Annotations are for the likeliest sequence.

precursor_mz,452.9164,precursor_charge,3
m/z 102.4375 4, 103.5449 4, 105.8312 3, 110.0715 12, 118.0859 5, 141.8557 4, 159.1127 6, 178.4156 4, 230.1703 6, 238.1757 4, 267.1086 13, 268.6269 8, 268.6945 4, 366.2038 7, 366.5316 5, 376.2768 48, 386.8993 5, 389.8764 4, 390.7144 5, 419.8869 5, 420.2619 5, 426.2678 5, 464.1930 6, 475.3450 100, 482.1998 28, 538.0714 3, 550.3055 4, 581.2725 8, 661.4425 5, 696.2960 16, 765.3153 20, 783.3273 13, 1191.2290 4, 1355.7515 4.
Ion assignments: 376.2768 y1; 475.3450 y2; 238.1757 y2²⁺; 661.4425 y4; 267.1086 b2; 482.1998 b4; 581.2725 b5; 696.2960 b6; 783.3273 b7; 464.1930 b4-H2O; 765.3153 b7-H2O; 110.0715 H immonium; 230.1703 whole tag
Best candidate: HESQVDSVVK(tmt)
Assignment confidence: 99%
Lower-ranked matches: -
Modified residues: a TMT 6/10/11-plex tag on K10
Formula: C55[13C]4H98N15[15N]O20
Precursor mass error: +1.9 ppm
Matched intensity: 74%
Cleavages seen: 7 of 9
From protein: Receptor expression-enhancing protein 5 (Reep5, Q60870)
Protein positions: 144-153
Neutral mass: 1355.727 Da
Residues the ladder does not order: H1-E2, S3-Q4

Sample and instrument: The sample comes from Mus musculus. Cleavage enzyme: trypsin. Analysis was carried out on LTQ Orbitrap Velos. Where isotope peaks gave a fragment's charge, it was converted to its singly charged m/z.